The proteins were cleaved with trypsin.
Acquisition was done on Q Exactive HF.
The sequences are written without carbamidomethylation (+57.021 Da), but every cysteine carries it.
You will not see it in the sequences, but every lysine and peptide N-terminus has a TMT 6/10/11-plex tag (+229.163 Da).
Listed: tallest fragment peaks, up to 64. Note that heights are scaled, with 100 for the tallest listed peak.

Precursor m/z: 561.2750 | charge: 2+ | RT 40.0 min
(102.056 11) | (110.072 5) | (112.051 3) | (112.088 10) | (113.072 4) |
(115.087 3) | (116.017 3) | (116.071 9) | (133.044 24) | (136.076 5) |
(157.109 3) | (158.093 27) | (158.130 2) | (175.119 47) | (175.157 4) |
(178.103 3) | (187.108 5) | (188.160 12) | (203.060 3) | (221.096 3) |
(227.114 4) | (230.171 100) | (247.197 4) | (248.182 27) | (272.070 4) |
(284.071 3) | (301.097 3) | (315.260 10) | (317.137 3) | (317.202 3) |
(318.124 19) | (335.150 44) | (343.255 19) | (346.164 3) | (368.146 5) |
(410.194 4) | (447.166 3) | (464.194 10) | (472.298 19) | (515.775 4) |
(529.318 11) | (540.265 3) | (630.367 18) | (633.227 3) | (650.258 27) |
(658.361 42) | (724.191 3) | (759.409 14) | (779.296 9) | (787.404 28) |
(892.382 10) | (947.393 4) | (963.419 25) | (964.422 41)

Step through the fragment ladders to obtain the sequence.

Taking the precursor at m/z 561.2750 with its charge of 2+, we get a neutral mass of 1120.535 Da.

y ladder from the C-terminus, baseline water + proton = 19.018:
y1 175.119: +156.101 = R
y2 335.150: +160.031 = C(+57.02)
y3 464.194: +129.044 = E
y(n) 650.258: +186.064 = a gap consistent with W, or A + D, or E + G
y(n) 779.296: +129.038 = E
The whole peptide (MH+) lies 342.25 above the last y ion, matching L/I with the terminal +229.16

b ions, from the N-terminus, starting at a proton (1.007):
b1 343.255: +342.248 = L/I with the terminal +229.16
b2 472.298: +129.043 = E
b3 529.318: +57.020 = G
b4 658.361: +129.043 = E
b5 787.404: +129.043 = E
Last b ion to MH+ minus water: 316.13 = a gap consistent with C(+57.02) + R

The peptide that matches is LEGEECR, with a calculated mass of 1120.539 Da. These steps cannot tell L from I.

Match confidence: 99%
Assigned peaks:
  102.06 immonium E
  112.09 immonium R-NH3
  133.04 immonium C(cam)
  157.11 y1-H2O
  158.09 y1-NH3
  175.12 y1
  230.17 tag ion
  315.26 a1
  318.12 y2-NH3
  335.15 y2
  343.26 b1
  447.17 y3-NH3
  464.19 y3
  472.30 b2
  529.32 b3
  630.37 a4
  633.23 y5-NH3
  650.26 y5
  658.36 b4
  759.41 a5
  779.30 y6
  787.40 b5